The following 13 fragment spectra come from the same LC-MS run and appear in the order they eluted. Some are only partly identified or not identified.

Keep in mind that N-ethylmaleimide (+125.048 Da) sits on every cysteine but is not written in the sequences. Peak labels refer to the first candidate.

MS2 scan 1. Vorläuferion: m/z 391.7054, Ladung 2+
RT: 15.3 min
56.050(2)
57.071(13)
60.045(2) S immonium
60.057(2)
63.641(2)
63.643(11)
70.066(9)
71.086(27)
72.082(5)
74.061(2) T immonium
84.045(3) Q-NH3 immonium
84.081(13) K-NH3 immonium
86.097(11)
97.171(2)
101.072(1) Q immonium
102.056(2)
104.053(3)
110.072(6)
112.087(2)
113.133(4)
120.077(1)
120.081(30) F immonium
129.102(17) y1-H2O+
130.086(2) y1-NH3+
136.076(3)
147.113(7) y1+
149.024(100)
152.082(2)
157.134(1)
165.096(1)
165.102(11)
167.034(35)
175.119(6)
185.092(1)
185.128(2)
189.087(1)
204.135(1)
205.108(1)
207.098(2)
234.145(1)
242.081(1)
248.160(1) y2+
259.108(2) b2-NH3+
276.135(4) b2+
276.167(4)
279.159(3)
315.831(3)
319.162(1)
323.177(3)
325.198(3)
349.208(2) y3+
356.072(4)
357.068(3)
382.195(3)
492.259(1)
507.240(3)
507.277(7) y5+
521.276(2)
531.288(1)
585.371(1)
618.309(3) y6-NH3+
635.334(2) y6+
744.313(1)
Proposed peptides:
1. FQSATTK, 80%

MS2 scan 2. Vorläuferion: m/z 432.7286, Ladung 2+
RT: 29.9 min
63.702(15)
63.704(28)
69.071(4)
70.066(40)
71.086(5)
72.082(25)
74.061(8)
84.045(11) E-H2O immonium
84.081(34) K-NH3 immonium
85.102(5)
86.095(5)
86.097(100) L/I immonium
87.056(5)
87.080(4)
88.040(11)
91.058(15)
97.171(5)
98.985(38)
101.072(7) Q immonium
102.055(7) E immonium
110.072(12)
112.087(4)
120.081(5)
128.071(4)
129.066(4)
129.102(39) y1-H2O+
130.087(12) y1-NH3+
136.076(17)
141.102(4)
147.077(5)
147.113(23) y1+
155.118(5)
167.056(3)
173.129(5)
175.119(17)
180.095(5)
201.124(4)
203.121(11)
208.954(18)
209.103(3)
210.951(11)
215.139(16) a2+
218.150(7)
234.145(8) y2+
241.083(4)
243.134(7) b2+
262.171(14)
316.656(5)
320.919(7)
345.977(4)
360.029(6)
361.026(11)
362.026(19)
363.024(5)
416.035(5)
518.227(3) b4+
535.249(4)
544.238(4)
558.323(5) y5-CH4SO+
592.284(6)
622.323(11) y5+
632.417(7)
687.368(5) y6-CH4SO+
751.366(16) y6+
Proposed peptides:
1. IEM[Oxidation]QLSK, 75%

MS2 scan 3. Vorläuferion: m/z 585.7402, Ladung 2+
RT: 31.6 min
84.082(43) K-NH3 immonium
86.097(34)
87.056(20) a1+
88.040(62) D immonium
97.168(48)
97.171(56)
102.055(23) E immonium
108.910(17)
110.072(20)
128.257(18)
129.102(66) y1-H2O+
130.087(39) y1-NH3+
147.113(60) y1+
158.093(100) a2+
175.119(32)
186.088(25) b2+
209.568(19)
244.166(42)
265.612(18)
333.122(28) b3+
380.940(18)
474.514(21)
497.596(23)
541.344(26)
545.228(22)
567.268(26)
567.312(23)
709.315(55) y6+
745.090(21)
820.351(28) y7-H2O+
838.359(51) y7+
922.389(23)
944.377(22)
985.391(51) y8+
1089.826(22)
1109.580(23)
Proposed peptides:
1. NAM[Oxidation]EDGDFQK, 85%

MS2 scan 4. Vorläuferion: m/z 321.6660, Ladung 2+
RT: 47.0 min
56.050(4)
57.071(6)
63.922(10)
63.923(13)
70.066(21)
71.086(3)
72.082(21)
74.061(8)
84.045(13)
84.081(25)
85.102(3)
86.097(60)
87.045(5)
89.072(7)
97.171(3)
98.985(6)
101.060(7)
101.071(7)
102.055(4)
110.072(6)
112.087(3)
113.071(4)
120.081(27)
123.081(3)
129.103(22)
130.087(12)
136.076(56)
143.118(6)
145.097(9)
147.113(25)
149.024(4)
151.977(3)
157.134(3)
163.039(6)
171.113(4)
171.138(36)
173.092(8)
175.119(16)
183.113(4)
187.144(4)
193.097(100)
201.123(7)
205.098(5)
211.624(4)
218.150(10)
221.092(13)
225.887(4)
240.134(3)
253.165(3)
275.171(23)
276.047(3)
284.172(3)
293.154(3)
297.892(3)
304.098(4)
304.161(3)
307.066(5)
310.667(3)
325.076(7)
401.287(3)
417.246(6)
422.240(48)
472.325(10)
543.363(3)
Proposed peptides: unassigned

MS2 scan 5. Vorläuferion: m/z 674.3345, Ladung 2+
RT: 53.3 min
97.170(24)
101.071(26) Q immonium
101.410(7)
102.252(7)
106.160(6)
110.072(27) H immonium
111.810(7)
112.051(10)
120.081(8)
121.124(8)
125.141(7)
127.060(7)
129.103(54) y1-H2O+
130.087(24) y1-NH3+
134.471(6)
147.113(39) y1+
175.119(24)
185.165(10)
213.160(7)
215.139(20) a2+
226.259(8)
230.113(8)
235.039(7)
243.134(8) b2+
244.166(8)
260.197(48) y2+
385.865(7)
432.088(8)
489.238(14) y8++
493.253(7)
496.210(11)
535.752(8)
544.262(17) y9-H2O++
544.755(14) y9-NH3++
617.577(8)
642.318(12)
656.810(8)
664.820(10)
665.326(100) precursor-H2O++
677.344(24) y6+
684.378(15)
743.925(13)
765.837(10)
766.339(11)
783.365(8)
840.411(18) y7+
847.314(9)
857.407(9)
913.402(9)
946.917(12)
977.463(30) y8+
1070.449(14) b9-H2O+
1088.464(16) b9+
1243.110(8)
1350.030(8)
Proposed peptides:
1. ELQHYSQSDLK, 80%

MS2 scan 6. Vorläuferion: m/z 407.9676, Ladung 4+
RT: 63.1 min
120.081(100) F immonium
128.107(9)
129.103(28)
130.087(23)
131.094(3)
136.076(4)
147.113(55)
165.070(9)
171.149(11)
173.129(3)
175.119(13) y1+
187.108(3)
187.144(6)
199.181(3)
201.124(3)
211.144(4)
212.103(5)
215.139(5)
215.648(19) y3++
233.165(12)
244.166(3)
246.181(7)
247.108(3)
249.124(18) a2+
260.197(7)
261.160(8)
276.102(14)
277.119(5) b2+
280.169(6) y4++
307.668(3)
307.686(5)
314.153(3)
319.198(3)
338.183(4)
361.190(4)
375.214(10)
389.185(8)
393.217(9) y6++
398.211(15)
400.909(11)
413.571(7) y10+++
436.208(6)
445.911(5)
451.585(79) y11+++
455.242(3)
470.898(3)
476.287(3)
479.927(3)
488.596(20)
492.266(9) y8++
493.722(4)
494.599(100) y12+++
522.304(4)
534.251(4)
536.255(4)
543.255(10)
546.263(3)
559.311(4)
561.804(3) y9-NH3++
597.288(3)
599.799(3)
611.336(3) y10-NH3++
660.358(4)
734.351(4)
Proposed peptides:
1. FENVRPTPEEVRR, 85%

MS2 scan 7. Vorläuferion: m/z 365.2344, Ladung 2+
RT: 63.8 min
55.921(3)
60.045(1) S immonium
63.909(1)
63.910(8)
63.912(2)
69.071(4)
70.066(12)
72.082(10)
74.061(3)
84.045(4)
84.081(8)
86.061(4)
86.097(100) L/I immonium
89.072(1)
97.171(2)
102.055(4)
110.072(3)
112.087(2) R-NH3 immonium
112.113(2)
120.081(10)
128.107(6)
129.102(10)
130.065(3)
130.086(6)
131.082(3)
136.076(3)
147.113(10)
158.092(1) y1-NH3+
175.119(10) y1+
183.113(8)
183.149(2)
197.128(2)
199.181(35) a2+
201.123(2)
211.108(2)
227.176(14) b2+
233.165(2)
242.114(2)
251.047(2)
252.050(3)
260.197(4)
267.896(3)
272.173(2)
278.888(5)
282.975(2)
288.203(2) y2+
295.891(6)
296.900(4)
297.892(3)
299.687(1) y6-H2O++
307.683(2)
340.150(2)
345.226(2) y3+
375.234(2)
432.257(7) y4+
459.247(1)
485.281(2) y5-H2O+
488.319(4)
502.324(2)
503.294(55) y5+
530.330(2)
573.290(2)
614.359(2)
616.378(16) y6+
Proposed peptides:
1. ILASGLR, 95%

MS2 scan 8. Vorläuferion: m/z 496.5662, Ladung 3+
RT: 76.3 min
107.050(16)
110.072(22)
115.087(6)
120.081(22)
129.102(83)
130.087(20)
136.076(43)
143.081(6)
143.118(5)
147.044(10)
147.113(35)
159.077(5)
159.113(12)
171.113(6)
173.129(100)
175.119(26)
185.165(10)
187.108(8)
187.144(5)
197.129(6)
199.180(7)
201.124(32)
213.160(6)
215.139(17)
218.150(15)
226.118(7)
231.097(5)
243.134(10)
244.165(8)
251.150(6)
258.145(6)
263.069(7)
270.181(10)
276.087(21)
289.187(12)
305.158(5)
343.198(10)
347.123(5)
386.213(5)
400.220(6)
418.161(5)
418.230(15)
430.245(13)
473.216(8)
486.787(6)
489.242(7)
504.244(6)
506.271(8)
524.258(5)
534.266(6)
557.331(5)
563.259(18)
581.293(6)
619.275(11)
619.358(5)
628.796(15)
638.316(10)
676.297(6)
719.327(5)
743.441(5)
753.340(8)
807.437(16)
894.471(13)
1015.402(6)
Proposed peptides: not identified

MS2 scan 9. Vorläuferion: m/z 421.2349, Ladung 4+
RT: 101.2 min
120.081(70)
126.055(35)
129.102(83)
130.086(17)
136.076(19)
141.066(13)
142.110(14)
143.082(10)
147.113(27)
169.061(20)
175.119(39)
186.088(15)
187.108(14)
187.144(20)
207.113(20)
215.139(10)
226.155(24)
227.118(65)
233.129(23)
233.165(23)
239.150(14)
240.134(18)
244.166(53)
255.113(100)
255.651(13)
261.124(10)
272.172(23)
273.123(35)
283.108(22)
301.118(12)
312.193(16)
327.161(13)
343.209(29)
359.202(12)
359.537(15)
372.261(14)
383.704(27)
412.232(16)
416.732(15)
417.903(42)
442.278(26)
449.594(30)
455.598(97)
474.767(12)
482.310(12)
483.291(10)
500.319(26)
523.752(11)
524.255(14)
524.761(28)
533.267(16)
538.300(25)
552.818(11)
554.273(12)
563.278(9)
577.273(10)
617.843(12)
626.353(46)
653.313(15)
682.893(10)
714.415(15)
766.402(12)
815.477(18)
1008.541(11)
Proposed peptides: not identified

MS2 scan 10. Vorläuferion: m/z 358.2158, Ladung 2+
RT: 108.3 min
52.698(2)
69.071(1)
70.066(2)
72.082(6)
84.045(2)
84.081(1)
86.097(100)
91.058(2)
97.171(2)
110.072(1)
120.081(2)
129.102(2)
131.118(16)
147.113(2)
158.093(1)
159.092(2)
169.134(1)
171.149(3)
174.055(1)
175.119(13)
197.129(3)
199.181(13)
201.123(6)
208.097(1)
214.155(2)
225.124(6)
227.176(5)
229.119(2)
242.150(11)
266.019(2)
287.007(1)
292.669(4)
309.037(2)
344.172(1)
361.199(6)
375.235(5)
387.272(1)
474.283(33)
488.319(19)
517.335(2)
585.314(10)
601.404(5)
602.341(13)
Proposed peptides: unassigned

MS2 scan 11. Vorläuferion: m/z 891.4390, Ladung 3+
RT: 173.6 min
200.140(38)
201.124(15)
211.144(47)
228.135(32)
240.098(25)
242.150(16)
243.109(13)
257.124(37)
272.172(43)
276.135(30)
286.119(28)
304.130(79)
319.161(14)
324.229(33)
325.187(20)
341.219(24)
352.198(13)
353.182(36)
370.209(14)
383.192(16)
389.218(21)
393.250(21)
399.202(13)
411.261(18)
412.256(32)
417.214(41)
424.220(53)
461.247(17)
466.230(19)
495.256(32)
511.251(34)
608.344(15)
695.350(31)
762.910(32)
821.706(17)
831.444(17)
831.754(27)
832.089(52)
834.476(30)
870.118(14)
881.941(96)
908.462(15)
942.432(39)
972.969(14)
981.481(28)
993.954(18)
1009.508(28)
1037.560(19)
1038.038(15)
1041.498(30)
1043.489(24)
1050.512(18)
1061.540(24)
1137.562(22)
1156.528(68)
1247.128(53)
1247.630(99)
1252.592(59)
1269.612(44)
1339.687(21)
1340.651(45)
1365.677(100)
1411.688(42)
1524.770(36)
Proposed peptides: none found

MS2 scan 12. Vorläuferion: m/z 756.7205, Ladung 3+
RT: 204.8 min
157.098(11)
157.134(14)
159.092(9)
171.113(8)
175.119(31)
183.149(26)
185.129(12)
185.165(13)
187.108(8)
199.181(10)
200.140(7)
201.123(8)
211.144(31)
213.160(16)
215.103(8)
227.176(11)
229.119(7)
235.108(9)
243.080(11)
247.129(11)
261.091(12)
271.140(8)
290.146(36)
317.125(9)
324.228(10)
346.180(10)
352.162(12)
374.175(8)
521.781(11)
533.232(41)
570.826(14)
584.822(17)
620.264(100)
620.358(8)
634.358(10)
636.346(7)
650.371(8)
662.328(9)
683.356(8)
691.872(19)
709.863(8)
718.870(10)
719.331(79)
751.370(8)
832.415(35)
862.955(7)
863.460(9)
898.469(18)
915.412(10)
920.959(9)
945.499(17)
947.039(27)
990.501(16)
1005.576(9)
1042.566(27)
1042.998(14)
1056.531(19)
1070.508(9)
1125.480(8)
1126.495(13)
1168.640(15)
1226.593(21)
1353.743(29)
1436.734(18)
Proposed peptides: unknown

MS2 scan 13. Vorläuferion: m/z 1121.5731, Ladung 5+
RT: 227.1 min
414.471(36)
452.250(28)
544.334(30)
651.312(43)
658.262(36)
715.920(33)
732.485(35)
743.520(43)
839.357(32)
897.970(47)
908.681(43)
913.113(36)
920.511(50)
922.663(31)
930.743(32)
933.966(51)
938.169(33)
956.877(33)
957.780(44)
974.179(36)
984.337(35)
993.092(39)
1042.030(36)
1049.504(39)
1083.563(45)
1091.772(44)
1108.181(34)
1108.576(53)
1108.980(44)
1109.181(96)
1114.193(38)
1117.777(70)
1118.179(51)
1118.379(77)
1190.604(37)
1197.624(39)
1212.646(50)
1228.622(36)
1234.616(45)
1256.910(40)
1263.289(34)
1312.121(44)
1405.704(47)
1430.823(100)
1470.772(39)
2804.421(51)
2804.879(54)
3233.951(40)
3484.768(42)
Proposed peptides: not identified

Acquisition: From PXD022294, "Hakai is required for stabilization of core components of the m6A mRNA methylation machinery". Sample origin: Drosophila melanogaster. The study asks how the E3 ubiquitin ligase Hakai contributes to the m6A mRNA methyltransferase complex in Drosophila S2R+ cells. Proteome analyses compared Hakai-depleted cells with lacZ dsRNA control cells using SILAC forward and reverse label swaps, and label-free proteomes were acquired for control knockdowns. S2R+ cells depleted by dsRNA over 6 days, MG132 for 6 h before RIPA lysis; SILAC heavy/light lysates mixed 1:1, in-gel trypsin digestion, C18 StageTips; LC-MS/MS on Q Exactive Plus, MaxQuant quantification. Sample details: strain: S2R+; material: cells; genotype: control knockdown (lacZ dsRNA). Cleavage enzyme: trypsin. Spectra were recorded on Q Exactive Plus using HCD fragmentation.